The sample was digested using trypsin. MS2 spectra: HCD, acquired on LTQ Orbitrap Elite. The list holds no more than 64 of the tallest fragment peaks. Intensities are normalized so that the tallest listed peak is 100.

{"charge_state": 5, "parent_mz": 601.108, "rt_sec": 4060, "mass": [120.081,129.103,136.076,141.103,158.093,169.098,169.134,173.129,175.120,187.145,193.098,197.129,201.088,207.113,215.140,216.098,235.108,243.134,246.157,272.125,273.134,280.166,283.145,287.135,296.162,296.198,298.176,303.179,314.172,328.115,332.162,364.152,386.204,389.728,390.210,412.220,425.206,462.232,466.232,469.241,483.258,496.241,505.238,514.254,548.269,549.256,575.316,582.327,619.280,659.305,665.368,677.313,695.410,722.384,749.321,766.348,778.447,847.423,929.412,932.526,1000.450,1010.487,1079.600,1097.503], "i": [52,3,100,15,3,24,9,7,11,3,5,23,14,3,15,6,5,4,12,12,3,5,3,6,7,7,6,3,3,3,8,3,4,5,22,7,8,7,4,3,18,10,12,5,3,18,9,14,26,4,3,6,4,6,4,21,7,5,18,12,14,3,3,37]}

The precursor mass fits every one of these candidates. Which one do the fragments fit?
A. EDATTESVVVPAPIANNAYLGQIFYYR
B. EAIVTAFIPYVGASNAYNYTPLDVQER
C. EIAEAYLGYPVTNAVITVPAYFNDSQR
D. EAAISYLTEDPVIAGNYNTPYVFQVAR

The peptide is EIAEAYLGYPVTNAVITVPAYFNDSQR (C).

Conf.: firm, 99%
What each peak is:
mz,ion
175.12,y1
303.18,y2
390.21,y3
505.24,y4
619.28,y5
766.35,y6
929.41,y7
1000.45,y8
1097.50,y9
549.26,y9^2+
243.13,b2
314.17,b3
514.25,b5
677.31,b6
847.42,b8
1010.49,b9
158.09,y1-17
749.32,y6-17
296.16,b3-18
425.21,b4-18
496.24,b5-18
659.31,b6-18
215.14,a2
141.10,int PA-28
169.10,int PA
169.13,int PV-28
197.13,int PV
201.09,int AE
207.11,int AY-28
216.10,int TN
235.11,int AY
272.13,int AEA
280.17,int PVT-18
287.14,int TNA
298.18,int PVT
332.16,int PAY
364.15,int EAY
386.20,int VTNA
412.22,int PVTN
483.26,int PVTNA
582.33,int PVTNAV
120.08,immonium F
136.08,immonium Y